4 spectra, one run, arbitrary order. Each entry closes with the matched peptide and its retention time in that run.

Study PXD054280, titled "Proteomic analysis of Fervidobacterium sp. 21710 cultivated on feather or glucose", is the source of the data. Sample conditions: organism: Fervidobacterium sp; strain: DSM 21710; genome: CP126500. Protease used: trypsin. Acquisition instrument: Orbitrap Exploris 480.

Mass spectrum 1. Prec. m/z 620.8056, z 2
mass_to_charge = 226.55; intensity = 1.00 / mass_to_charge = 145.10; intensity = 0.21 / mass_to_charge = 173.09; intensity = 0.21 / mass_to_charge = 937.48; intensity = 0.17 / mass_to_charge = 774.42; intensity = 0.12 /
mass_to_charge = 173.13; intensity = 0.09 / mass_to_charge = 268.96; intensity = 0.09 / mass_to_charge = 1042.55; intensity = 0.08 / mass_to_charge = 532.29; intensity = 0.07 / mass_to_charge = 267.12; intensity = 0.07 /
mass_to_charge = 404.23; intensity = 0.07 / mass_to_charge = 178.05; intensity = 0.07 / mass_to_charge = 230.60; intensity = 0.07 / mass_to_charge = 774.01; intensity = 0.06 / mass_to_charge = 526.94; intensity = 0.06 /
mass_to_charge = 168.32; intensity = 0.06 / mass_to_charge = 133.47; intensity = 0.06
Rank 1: TAMYIEQWAK
Posterior probability: 0.99
Labelled peaks: 145.10 is a2, 173.09 is b2, 937.48 is y7, 774.42 is y6, 532.29 is y4, 404.23 is y3
Eluted at 62.5 min

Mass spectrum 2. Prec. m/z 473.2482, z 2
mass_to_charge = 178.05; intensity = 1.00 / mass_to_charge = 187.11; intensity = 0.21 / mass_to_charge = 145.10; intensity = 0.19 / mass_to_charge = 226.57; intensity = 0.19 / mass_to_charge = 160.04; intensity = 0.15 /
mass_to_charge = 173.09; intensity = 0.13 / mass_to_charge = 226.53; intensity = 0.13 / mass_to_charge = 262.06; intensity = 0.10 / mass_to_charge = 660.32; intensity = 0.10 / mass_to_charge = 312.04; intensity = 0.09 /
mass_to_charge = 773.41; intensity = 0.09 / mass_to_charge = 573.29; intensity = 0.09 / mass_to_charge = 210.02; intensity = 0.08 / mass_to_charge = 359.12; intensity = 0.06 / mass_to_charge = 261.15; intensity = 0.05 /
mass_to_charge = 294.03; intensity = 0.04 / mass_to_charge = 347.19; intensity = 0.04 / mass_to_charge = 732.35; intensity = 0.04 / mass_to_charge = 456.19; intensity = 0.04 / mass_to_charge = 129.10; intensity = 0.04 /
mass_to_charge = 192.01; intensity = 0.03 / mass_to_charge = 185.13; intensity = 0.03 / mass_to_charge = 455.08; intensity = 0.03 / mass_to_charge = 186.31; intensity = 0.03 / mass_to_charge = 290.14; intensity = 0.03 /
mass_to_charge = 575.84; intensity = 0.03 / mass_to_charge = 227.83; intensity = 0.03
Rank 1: TALSPEAEK
Posterior probability: 0.99
Labelled peaks: 145.10 is a2, 173.09 is b2, 660.32 is y6, 773.41 is y7, 573.29 is y5, 347.19 is y3, 129.10 is y1-H2O
Eluted at 18.5 min

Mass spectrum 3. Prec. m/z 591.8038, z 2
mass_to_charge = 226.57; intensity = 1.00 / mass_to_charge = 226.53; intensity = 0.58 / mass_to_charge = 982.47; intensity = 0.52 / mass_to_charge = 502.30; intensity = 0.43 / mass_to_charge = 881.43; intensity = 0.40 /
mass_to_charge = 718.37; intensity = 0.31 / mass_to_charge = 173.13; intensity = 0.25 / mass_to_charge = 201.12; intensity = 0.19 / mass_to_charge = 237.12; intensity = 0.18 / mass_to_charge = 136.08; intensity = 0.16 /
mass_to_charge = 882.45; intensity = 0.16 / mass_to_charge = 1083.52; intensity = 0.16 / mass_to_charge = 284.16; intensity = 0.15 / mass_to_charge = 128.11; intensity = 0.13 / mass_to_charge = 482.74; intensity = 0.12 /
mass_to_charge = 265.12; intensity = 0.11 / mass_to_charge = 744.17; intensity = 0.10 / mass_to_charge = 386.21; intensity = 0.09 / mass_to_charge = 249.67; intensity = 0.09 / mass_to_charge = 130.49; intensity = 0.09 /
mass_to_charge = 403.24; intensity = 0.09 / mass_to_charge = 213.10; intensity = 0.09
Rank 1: VTTYTDVRVE
Posterior probability: 0.99
Labelled peaks: 982.47 is y8, 502.30 is y4, 881.43 is y7, 718.37 is y6, 173.13 is a2, 201.12 is b2, 237.12 is int TY-CO, 136.08 is imm Y, 1083.52 is y9, 284.16 is b3-H2O, 482.74 is y8-H2O++, 265.12 is int TY, 386.21 is y3-NH3, 403.24 is y3
Eluted at 38.3 min

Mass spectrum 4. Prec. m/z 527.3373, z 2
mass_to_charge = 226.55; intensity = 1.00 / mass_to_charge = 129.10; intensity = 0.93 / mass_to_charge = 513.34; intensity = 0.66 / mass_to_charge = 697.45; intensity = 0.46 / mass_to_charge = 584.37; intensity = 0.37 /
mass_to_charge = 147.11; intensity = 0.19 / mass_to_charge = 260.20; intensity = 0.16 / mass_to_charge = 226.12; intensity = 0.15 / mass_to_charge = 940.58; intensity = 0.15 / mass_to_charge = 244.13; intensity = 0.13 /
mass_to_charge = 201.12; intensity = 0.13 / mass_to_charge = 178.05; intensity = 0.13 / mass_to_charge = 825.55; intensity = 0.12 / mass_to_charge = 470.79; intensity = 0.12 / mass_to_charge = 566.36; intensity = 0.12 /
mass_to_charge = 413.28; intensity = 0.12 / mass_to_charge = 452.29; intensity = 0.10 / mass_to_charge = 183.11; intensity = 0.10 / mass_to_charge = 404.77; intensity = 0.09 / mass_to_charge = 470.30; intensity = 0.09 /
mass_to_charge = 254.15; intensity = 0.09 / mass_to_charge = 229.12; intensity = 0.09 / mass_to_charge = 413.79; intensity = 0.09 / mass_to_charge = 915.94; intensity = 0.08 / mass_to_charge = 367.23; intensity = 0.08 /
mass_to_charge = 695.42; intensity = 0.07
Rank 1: IDKLAPGVLK
Posterior probability: 0.99
Labelled peaks: 129.10 is y1-H2O, 513.34 is y5, 697.45 is y7, 584.37 is y6, 147.11 is y1, 260.20 is y2, 226.12 is int APG, 940.58 is y9, 244.13 is int DK, 201.12 is a2, 825.55 is y8, 470.79 is y9++, 413.28 is y8++, 452.29 is b4-H2O, 404.77 is y8-NH3++, 470.30 is b4, 254.15 is int PGV, 229.12 is b2, 367.23 is int PGVL, 695.42 is b7
Eluted at 59.2 min